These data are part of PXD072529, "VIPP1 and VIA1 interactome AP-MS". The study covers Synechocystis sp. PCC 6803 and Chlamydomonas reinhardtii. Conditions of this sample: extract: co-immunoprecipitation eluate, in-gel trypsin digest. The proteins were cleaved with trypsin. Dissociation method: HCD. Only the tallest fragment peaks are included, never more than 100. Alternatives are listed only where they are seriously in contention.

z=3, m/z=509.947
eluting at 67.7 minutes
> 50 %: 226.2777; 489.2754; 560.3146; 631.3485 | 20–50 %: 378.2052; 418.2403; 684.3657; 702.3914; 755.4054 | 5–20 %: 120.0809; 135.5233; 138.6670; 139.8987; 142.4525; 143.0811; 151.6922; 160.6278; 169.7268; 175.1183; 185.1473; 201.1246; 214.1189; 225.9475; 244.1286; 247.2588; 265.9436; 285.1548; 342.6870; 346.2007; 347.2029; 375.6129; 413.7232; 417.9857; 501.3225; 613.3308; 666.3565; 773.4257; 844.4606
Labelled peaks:
175.1183: y1
347.2029: y3
418.2403: y4
489.2754: y5
560.3146: y6
631.3485: y7
702.3914: y8
773.4257: y9
844.4606: y10
613.3308: b7
684.3657: b8
755.4054: b9
666.3565: b8-H2O
143.0811: internal-AA
214.1189: internal-AAA
244.1286: internal-TAA
285.1548: internal-AAAA
Shortlist:
* VAQTAAAAAAAAAAATAR, probability 99%
Molecular formula: C63H110N22O22
Monoisotopic mass: 1526.8165 Da
Share of listed intensity explained: 58%
Cleavages seen: 10 of 17
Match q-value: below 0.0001
Source protein: Uncharacterized protein (CHLRE_12g547250v5, A0A2K3D6F3)
Taxon: Chlamydomonas reinhardtii
Order taken from the database: V1-A7, T16-A17